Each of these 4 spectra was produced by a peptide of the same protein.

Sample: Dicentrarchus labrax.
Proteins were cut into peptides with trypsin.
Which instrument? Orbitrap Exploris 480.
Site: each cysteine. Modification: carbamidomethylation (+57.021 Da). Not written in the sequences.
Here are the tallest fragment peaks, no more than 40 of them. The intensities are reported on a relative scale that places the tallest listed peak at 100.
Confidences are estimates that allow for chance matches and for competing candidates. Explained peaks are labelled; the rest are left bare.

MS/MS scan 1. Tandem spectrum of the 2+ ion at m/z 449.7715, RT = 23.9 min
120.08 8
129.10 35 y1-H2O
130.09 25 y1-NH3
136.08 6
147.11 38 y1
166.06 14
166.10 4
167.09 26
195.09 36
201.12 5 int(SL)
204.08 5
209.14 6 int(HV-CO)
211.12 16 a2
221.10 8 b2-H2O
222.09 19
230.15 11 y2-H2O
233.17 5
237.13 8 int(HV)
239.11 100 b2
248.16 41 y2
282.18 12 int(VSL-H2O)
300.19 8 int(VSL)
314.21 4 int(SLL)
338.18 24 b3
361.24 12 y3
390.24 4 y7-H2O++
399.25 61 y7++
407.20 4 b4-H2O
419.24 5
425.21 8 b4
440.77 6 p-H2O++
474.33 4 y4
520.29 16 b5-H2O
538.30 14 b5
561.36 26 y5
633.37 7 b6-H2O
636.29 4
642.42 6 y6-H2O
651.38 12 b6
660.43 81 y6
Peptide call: THVSLLTK (near certain)

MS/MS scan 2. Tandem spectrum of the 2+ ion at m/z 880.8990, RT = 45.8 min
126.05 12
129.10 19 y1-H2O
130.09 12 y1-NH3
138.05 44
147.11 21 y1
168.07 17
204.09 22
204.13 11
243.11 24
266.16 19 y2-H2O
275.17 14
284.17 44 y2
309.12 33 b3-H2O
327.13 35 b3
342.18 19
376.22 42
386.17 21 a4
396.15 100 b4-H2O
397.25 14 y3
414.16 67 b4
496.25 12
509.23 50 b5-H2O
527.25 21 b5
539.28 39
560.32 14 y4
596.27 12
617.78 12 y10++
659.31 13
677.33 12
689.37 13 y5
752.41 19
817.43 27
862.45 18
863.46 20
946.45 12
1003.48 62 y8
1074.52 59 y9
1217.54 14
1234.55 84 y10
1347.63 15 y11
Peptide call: (-17.03)-QSQSLCAGEQEYIHK (near certain)

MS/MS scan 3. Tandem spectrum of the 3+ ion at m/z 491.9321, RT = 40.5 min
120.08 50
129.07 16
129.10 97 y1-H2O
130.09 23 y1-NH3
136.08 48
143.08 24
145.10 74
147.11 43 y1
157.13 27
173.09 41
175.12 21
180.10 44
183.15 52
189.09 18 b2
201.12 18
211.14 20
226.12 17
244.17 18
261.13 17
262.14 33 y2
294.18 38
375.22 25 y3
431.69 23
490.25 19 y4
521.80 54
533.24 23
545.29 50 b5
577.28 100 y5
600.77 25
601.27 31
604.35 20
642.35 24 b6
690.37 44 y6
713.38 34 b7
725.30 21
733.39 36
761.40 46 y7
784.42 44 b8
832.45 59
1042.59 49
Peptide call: STIKDPAALSDLDK (near certain)
Another precursor seems to contribute: TALM(+15.99)PIVESVRDK [z=3] - b2 173.09, y5 604.35, y6 733.39, y7 832.45, y9 1042.59

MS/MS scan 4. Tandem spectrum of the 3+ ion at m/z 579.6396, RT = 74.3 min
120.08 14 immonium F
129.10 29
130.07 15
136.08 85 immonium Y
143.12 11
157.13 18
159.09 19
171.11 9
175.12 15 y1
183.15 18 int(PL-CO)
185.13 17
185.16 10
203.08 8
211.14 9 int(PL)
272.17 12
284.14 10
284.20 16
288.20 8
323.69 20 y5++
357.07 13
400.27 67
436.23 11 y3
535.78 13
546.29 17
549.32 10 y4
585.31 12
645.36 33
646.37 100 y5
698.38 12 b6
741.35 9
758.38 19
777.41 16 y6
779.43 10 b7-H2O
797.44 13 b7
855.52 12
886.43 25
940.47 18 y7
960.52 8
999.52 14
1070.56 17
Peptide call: EKEPTIVYMPLFNR (near certain)

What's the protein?
PLA2c domain-containing protein (LOC127356989, A0A8C4P078).

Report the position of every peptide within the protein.
QSQSLCAGEQEYIHK (43-57), STIKDPAALSDLDK (317-330), THVSLLTK (384-391), EKEPTIVYMPLFNR (505-518).

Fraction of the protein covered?
The sequence coverage is 51 of 582 residues, equal to 9%.